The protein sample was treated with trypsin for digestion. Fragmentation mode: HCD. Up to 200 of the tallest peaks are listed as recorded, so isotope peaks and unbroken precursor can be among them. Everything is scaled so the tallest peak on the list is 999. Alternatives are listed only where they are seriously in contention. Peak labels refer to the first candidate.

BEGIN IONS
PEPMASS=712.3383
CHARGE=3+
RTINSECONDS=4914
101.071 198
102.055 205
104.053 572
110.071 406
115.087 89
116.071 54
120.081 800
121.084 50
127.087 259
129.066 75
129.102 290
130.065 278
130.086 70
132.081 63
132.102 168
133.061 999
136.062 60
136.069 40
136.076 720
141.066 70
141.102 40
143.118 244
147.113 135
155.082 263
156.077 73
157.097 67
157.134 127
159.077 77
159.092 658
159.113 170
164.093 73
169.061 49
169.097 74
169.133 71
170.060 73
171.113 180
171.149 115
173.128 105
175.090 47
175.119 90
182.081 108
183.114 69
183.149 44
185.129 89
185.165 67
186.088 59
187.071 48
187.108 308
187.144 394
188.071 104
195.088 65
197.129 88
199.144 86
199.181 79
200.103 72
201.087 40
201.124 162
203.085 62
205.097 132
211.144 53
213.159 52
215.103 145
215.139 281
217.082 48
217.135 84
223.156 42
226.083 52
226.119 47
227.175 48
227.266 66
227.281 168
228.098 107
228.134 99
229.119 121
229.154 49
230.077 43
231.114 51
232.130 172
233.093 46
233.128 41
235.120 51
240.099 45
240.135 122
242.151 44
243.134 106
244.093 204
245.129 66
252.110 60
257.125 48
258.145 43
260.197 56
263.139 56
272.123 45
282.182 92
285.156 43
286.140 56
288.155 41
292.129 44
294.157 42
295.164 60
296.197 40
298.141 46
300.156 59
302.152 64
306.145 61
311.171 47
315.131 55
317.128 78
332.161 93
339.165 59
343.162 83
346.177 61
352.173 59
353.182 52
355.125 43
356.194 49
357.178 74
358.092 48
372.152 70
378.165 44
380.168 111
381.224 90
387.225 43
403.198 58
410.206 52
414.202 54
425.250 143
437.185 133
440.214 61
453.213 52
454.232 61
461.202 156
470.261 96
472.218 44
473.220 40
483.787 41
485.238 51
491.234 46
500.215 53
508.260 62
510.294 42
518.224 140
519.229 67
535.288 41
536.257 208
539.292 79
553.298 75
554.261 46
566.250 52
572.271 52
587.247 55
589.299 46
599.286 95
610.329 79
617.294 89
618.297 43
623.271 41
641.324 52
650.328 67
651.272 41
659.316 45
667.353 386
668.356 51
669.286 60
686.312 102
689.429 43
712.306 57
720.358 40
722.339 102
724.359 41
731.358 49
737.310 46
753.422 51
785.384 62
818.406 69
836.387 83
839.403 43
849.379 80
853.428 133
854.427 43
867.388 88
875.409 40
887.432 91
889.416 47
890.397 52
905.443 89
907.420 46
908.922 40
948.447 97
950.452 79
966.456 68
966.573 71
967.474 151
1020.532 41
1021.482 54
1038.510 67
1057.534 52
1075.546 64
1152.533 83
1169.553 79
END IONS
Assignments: 132.102 (y1 +L), 425.250 (y4 +HGV), 539.292 (y5 +N), 610.329 (y6 +A), 667.353 (y7 +G), 853.428 (y8 +W), 967.474 (y9 +N), 1038.510 (y10 +A), 1169.553 (y11 +M), 155.082 (b2 +GP), 302.152 (b3 +F), 403.198 (b4 +T), 518.224 (b5 +D), 617.294 (b6 +V), 867.388 (b8 +YS), 966.456 (b9 +V), 213.159 (y2-H2O), 650.328 (y7-NH3), 950.452 (y9-NH3), 1021.482 (y10-NH3), 1152.533 (y11-NH3), 908.922 (y17-NH3 2+), 500.215 (b5-H2O), 599.286 (b6-H2O), 849.379 (b8-H2O), 948.447 (b9-H2O), 127.087 (a2), 589.299 (a6), 294.157 (int. HGV), 317.128 (int. MAN), 346.177 (int. PFT), 378.165 (int. DVY), 380.168 (int. GANH), 461.202 (int. PFTD), 104.053 (imm. M), 110.071 (imm. H), 120.081 (imm. F), 136.076 (imm. Y), 159.092 (imm. W), 121.084 (imm. F isotope), 519.229 (b5 isotope), 618.297 (b6 isotope), 668.356 (y7 isotope), 854.427 (y8 isotope)
First choice: GPFTDVYSVMANWGANHGVL
Estimated confidence: almost certain
Mods: none
Formula: C97H139N25O28S
Theoretical neutral mass: 2133.9942 Da
Mass error: -0.5 ppm
Backbone bonds with an ion: 15 of 19
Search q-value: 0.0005
Order not fixed by the main ion series: G1-P2, Y7-S8, H17-V19